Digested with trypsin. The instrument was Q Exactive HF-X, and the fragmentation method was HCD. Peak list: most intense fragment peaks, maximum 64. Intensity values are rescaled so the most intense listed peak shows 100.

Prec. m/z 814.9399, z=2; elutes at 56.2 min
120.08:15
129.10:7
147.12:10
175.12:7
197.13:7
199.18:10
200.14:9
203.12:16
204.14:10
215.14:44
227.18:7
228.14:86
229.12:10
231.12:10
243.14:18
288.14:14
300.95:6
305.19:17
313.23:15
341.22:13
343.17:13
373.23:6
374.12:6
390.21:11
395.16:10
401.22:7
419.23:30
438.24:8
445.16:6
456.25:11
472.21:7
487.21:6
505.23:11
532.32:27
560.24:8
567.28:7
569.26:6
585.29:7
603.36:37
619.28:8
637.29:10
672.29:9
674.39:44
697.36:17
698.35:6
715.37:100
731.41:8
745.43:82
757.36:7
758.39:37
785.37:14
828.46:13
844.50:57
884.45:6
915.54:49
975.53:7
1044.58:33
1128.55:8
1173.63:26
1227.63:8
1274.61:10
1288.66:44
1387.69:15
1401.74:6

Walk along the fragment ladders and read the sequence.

At charge 2+, a precursor m/z of 814.9399 gives a neutral mass of 1627.865 Da.

y ions in order from the C-terminus, measured from water plus a proton (19.018):
y1 147.12: +128.10 = K
y2 204.14: +57.02 = G
y3 305.19: +101.05 = T
y4 419.23: +114.04 = N
y5 532.32: +113.09 = L/I
y6 603.36: +71.04 = A
y7 674.39: +71.03 = A
y8 745.43: +71.04 = A
y9 844.50: +99.07 = V
y10 915.54: +71.04 = A
y11 1044.58: +129.04 = E
y12 1173.63: +129.05 = E
y13 1288.66: +115.03 = D
y14 1401.74: +113.08 = L/I
Beyond the last y ion, up to the whole peptide (MH+): 227.13 = a gap that fits A + R, or L/I + N, or Q + V (order open)

b ladder from the N-terminus, baseline proton = 1.007:
b(n) 228.14: +227.13 = a gap that fits A + R, or L/I + N, or Q + V (order open)
b(n) 341.22: +113.08 = L/I
b(n) 456.25: +115.03 = D
b(n) 785.37: +329.12 = a gap, left open
b(n) 884.45: +99.08 = V

Reading, N- to C-terminus: [gap 227.13]LDEEAVAAALNTGK (unresolved stretches are given as masses). L stands for leucine or isoleucine, which have the same mass.

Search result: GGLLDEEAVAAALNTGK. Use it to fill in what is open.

- GGL: calculated 227.127, observed 227.13
The whole peptide comes to 1627.842 Da, against 1627.865 measured.

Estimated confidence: firm
Ion assignments: 129.10 y1-H2O; 147.12 y1; 199.18 int(LL-CO); 200.14 a3; 204.14 y2; 227.18 int(LL); 228.14 b3; 229.12 int(LD); 305.19 y3; 313.23 a4; 341.22 b4; 374.12 int(DEE); 401.22 y4-H2O; 419.23 y4; 438.24 b5-H2O; 445.16 int(DEEA); 456.25 b5; 487.21 int(LDEE); 532.32 y5; 567.28 b6-H2O; 603.36 y6; 674.39 y7; 745.43 y8; 785.37 b8; 844.50 y9; 884.45 b9; 915.54 y10; 1044.58 y11; 1173.63 y12; 1288.66 y13; 1401.74 y14